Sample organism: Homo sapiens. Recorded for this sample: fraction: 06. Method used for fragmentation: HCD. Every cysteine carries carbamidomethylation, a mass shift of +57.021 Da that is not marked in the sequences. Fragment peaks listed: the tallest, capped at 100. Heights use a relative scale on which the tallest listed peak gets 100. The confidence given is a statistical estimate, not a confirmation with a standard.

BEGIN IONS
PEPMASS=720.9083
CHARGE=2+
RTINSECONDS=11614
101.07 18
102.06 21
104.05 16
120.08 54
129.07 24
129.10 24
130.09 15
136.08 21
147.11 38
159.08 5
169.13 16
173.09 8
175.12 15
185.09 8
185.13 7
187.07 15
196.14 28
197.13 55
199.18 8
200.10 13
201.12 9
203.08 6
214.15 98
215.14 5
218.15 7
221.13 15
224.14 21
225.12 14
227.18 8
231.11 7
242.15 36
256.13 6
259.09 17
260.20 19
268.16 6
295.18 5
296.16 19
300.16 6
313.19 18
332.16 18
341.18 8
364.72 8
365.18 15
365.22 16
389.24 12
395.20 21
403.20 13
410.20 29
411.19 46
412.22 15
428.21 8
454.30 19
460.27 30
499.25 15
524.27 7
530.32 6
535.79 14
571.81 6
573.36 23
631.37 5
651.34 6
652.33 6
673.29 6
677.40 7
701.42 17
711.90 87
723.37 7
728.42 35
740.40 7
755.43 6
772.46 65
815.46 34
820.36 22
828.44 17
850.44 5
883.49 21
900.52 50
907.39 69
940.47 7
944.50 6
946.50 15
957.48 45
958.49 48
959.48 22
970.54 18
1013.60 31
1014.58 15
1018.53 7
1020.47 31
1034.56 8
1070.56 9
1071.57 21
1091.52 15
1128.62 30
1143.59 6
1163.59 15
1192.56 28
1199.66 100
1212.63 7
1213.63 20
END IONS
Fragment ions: 101.07 is a1, 102.06 is Imm-E, 129.10 is y1-18, 130.09 is y1-17, 147.11 is y1, 159.08 is internal-AD-28, 185.13 is internal-IA, 187.07 is internal-AD, 200.10 is internal-QA, 214.15 is a2, 224.14 is b2-18, 225.12 is b2-17, 242.15 is b2, 260.20 is y2, 295.18 is b3-18, 296.16 is b3-17, 300.16 is internal-IAD, 313.19 is b3, 389.24 is y3, 410.20 is b4-18, 411.19 is b4-17, 428.21 is b4, 460.27 is y4, 524.27 is b5-17, 573.36 is y5, 651.34 is b6-18, 652.33 is b6-17, 701.42 is y6, 711.90 is precursor-18^2, 723.37 is b7-17, 740.40 is b7, 755.43 is y7-17, 772.46 is y7, 850.44 is b8-18, 883.49 is y8-17, 900.52 is y8, 1013.60 is y9, 1034.56 is b10-18, 1128.62 is y10, 1199.66 is y11
Proposed peptide: QIADLQAQIAELK
How sure: 0.99
Modified residues: none | Calculated mass: 1439.7984 Da | Intensity explained: 49% | Backbone bonds with an ion: 11 of 12 | Source protein: Myosin-11 (MYH11, P35749) | Position in protein: 1070-1082 | Neutral mass: 1439.802 Da